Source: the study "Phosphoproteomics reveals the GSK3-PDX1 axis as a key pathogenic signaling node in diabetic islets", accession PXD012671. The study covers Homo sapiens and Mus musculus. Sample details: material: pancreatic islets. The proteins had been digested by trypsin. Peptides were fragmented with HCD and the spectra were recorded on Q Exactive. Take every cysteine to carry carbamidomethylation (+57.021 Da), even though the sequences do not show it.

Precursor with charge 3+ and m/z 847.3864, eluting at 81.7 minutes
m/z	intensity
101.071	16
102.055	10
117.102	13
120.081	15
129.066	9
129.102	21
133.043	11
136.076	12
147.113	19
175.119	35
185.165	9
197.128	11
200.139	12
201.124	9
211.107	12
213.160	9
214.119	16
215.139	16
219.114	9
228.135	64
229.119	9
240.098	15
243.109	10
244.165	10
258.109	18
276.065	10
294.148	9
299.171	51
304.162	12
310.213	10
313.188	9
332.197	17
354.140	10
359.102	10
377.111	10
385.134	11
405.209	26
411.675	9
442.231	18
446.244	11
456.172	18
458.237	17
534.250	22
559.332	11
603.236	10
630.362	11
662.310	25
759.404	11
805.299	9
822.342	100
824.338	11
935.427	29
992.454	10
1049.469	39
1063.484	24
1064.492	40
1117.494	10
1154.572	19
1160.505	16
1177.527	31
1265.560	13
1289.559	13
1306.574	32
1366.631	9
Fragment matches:
- 175.119: y1+ +R
- 304.162: y2+ +E
- 405.209: y3+ +T
- 534.250: y4+ +E
- 662.310: y5+ +Q
- 822.342: y6+ +C
- 411.675: y6++
- 935.427: y7+ +I
- 1049.469: y8+ +N
- 1177.527: y9+ +Q
- 1306.574: y10+ +E
- 228.135: b2+ +VQ
- 299.171: b3+ +A
- 446.244: b4+ +F
- 630.362: b6+ +LA
- 759.404: b7+ +E
- 1160.505: y9-NH3+
- 211.107: b2-NH3+
- 1117.494: b10-H2O+
- 200.139: a2+
- 201.124: int TV
- 219.114: int AF
- 229.119: int VE
- 240.098: int EQ-H2O
- 243.109: int QN
- 258.109: int EQ
- 276.065: int CD
- 332.197: int AFL
- 359.102: int CDT-H2O
- 377.111: int CDT
- 101.071: imm. Q
- 102.055: imm. E
- 120.081: imm. F
- 133.043: imm. C(cam)
Candidate: VQAFLAECDTVEQNICQETER
Confidence: 99%
Formula: C104H166N30O40S2 | Matched intensity: 64% | Bonds covered: 15 of 20 | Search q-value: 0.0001 | Measured neutral mass: 2539.137 Da | Order not fixed by the main ion series: V1-Q2, L5-A6, C8-V11